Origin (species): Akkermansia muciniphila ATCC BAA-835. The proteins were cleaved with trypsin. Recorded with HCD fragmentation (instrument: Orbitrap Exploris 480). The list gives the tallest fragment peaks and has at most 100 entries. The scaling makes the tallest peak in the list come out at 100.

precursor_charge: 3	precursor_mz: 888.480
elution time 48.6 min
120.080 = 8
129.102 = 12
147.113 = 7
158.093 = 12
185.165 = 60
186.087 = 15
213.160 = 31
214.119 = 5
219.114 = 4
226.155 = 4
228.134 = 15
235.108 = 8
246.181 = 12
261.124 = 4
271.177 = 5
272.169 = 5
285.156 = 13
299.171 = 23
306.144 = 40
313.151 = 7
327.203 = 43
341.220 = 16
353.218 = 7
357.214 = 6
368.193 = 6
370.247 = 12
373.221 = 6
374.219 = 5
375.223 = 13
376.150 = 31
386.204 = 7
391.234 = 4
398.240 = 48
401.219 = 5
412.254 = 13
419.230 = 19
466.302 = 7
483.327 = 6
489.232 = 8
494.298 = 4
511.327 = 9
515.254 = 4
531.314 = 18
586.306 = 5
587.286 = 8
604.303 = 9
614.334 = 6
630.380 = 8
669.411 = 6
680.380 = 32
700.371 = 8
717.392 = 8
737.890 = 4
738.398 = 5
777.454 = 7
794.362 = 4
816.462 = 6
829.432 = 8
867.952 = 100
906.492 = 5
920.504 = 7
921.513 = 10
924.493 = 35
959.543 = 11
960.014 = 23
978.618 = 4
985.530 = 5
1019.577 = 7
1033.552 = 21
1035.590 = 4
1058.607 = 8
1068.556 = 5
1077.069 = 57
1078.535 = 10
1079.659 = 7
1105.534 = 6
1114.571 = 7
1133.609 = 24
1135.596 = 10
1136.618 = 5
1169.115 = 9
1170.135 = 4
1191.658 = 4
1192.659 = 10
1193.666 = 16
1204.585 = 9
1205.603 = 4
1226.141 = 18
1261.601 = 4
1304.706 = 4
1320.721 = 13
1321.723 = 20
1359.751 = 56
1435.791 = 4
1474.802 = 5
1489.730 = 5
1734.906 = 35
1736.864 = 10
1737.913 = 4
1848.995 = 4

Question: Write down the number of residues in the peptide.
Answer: The peptide is 24 residues long.

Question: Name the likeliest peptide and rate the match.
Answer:
#1 LVNALSFALPYDPKDLEFVGVEVK (0.99)

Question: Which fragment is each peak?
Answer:
  147.113 y1
  246.181 y2
  375.223 y3
  531.314 y5
  630.380 y6
  777.454 y7
  906.492 y8
  1019.577 y9
  1359.751 y12
  680.380 y12++
  737.890 y13++
  1734.906 y15
  867.952 y15++
  924.493 y16++
  960.014 y17++
  1033.552 y18++
  1077.069 y19++
  1133.609 y20++
  1169.115 y21++
  1226.141 y22++
  213.160 b2
  327.203 b3
  398.240 b4
  511.327 b5
  816.462 b8
  1304.706 b12
  129.102 y1-H2O
  357.214 y3-H2O
  1068.556 y19-NH3++
  494.298 b5-NH3
  185.165 a2
  483.327 a5
  158.093 int. NA-CO
  186.087 int. NA
  214.119 int. VN
  219.114 int. FA
  226.155 int. PK
  235.108 int. SF
  261.124 int. PY
  285.156 int. VNA
  299.171 int. NAL
  306.144 int. SFA
  376.150 int. PYD
  386.204 int. NALS
  419.230 int. ALSF
  489.232 int. LPYD
  120.080 immonium F
  738.398 y13++ iso1
Probable second peptide in the scan: KALGWIPLVTPTSQIVGVQAMLNVK, 3+, precursor 888.52. Ions: b4 370.247, b6 669.411, b9 978.618, y10 1058.607, b10 1079.659